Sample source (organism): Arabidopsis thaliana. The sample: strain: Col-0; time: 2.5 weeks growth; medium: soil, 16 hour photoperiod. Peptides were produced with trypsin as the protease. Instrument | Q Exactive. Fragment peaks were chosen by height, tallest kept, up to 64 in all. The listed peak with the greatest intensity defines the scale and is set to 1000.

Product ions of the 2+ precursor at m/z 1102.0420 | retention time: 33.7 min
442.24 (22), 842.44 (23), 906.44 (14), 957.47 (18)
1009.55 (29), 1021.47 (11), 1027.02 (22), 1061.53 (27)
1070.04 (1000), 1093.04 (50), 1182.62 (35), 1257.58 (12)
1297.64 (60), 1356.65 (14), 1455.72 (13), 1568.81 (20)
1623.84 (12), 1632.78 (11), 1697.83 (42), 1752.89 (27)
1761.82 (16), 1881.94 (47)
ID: GRLDEIVVQGDDVQVEEM[Oxidation]R (fairly confident)
Modified residues: oxidation on M18 | Chemical formula: C90H151N27O35S | Residues the ladder does not order: G1-D4, I6-D11, V13-V15, M18-R19
Fragment annotation:
| m/z | ion |
|---|---|
| 906.44 | y7+ |
| 1021.47 | y8+ |
| 1632.78 | y14+ |
| 1761.82 | y15+ |
| 442.24 | b4+ |
| 1182.62 | b11+ |
| 1297.64 | b12+ |
| 1623.84 | b15+ |
| 1752.89 | b16+ |
| 1881.94 | b17+ |
| 842.44 | y7-CH4SO+ |
| 957.47 | y8-CH4SO+ |
| 1257.58 | y11-CH4SO+ |
| 1356.65 | y12-CH4SO+ |
| 1455.72 | y13-CH4SO+ |
| 1070.04 | prec-CH4SO++ |
| 1093.04 | prec-H2O++ |